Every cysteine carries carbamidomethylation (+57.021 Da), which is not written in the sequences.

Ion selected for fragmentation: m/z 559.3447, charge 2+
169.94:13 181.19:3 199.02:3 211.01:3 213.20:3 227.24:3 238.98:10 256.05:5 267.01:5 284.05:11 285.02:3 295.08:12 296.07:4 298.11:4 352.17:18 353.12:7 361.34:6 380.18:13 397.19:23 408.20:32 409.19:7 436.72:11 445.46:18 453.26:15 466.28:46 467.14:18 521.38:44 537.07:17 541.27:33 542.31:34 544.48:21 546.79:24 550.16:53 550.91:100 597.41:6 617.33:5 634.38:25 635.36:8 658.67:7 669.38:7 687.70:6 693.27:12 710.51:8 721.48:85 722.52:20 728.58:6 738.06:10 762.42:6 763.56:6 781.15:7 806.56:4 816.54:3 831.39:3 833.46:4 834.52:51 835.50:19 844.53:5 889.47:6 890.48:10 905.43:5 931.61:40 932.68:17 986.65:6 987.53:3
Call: WPLSLIINR(+6)
Match probability: 0.99
Matched intensity: 55%
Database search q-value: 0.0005
Organism: Homo sapiens
Observed mass: 1116.675 Da
Order not fixed by the main ion series: none
Peaks accounted for: 181.19 y1, 256.05 a2, 284.05 b2, 295.08 y2, 352.17 y6-H2O^2+, 361.34 y6^2+, 380.18 b3-NH3, 397.19 b3, 408.20 y3, 409.19 y3 iso1, 466.28 y8^2+, 521.38 y4, 550.16 precursor-H2O^2+, 597.41 b5, 617.33 y5-NH3, 634.38 y5, 635.36 y5 iso1, 710.51 b6, 721.48 y6, 722.52 y6 iso1, 816.54 y7-H2O, 834.52 y7, 835.50 y7 iso1, 931.61 y8, 932.68 y8 iso1

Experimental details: The sample analysed here came from Homo sapiens. Conditions of this sample: strain: Flp-In T-REx 293; material: cells; time: 3 h induction. Peptides were generated by digestion with trypsin. The mass spectrometer used for acquisition was LTQ Orbitrap Elite. Expect fragment mass errors of up to 0.5 m/z.